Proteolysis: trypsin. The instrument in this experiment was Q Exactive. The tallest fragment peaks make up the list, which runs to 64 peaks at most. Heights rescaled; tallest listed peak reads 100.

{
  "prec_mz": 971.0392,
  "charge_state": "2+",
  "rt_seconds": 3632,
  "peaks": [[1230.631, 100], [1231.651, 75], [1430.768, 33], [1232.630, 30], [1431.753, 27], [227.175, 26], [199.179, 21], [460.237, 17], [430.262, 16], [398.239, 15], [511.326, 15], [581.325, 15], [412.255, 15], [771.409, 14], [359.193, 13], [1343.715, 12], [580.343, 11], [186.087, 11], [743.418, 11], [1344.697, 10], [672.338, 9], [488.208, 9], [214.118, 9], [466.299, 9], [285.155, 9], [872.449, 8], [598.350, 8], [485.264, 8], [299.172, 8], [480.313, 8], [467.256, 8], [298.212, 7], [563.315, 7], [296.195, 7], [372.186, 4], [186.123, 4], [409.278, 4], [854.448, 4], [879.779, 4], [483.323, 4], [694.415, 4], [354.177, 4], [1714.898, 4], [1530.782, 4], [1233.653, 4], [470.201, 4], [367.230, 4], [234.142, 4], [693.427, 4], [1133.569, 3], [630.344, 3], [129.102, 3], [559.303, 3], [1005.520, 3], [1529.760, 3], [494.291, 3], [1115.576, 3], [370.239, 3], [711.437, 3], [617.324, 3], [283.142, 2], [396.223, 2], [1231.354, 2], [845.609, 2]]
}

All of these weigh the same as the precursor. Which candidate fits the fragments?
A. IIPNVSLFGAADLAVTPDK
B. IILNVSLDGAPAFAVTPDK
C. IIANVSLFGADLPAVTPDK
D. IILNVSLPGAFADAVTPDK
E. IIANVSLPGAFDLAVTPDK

E, which is IIANVSLPGAFDLAVTPDK.

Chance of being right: 0.99
Identified fragments: 359.193 [y3], 460.237 [y4], 559.303 [y5], 630.344 [y6], 743.418 [y7], 1005.520 [y9], 1133.569 [y11], 1230.631 [y12], 1343.715 [y13], 1430.768 [y14], 1714.898 [y17], 227.175 [b2], 298.212 [b3], 412.255 [b4], 511.326 [b5], 598.350 [b6], 711.437 [b7], 129.102 [y1-H2O], 1115.576 [y11-H2O], 494.291 [b5-NH3], 580.343 [b6-H2O], 581.325 [b6-NH3], 693.427 [b7-H2O], 694.415 [b7-NH3], 199.179 [a2], 186.087 [int AN], 186.123 [int NV-CO], 214.118 [int NV], 285.155 [int ANV], 299.172 [int IAN], 372.186 [int ANVS], 398.239 [int IANV]